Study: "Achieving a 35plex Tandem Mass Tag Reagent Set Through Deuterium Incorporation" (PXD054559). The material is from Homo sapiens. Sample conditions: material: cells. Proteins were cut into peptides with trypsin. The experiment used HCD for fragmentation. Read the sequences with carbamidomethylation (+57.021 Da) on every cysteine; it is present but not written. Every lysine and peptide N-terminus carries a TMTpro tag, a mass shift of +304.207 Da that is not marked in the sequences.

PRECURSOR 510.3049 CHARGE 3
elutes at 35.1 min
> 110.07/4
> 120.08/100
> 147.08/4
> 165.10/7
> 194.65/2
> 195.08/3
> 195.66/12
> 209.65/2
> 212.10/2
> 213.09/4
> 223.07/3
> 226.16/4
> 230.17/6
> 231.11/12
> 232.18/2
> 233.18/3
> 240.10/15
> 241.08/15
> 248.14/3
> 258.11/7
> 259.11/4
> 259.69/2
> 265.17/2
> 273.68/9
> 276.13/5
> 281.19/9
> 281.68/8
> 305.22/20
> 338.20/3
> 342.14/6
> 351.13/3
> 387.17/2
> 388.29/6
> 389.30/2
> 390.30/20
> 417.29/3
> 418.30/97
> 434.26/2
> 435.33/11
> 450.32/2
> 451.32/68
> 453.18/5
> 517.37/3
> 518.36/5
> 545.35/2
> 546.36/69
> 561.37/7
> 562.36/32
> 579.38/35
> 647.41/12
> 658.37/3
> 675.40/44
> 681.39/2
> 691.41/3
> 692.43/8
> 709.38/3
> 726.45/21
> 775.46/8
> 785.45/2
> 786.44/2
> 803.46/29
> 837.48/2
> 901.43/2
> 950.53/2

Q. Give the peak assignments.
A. [(451.32, "y1"), (226.16, "y1(2+)"), (579.38, "y2"), (726.45, "y3"), (418.30, "b1"), (546.36, "b2"), (675.40, "b3"), (803.46, "b4"), (950.53, "b5"), (561.37, "y2-H2O"), (562.36, "y2-NH3"), (281.68, "y2-NH3(2+)"), (837.48, "y4-NH3"), (658.37, "b3-NH3"), (785.45, "b4-H2O"), (786.44, "b4-NH3"), (390.30, "a1"), (518.36, "a2"), (647.41, "a3"), (775.46, "a4"), (240.10, "int(QE-H2O)"), (248.14, "int(QF-CO)"), (258.11, "int(QE)"), (276.13, "int(QF)"), (120.08, "Imm-F"), (305.22, "cleaved tag")]

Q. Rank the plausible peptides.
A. IQEQFQK
Estimated confidence: 0.99

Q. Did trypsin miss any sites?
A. No, none.